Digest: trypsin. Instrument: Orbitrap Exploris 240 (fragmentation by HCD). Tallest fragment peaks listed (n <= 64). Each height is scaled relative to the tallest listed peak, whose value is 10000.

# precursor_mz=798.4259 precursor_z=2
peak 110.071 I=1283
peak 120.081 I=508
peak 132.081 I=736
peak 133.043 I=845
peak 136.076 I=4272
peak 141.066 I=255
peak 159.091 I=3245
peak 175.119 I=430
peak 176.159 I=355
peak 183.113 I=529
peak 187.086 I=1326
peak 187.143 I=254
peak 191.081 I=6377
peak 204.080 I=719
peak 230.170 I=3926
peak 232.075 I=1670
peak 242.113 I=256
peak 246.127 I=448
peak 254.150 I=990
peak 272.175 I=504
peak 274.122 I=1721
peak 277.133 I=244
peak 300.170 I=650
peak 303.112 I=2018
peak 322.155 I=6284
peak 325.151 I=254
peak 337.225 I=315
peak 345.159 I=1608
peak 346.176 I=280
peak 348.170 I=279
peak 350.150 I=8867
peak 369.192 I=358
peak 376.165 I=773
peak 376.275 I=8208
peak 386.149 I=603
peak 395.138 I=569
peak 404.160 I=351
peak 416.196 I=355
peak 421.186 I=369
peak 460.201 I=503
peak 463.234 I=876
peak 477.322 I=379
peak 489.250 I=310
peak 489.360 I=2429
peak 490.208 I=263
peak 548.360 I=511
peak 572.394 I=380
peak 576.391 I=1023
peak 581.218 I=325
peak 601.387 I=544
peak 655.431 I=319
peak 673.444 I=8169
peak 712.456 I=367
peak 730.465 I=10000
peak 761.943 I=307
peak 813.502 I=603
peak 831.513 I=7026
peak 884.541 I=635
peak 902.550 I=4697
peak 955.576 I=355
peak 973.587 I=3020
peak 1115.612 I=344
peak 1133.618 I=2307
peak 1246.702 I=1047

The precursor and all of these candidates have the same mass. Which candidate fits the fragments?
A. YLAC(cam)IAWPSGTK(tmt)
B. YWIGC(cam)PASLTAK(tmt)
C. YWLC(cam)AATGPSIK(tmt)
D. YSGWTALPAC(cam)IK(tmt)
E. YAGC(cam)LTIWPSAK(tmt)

YWLC(cam)AATGPSIK(tmt), listed as C. Per candidate, the matched b and y ions number 2 for A, 6 for B, 12 for C, 2 for D and 1 for E.

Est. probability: 0.99
What each peak is: y5 = 730.465, b2 = 350.150, y1 = 376.275, y4 = 673.444, y6 = 831.513, a2 = 322.155, y7 = 902.550, immonium Y = 136.076, cleaved tag = 230.170, immonium W = 159.091, y8 = 973.587, y2 = 489.360, y9 = 1133.618, internal C(cam)AA = 303.112, internal LC(cam) = 274.122, internal C(cam)A = 232.075, internal LC(cam)A = 345.159, y10 = 1246.702, y3 = 576.391, b3 = 463.234, immonium C(cam) = 133.043, internal C(cam)A-CO = 204.080, internal WL = 300.170, y7-H2O = 884.541, y6-H2O = 813.502, internal WL-CO = 272.175, internal WLC(cam) = 460.201, internal LC(cam)-CO = 246.127, y5-H2O = 712.456, internal LC(cam)AA = 416.196, y8-H2O = 955.576, internal C(cam)AAT = 404.160, y9-H2O = 1115.612, y4-H2O = 655.431, internal GPS = 242.113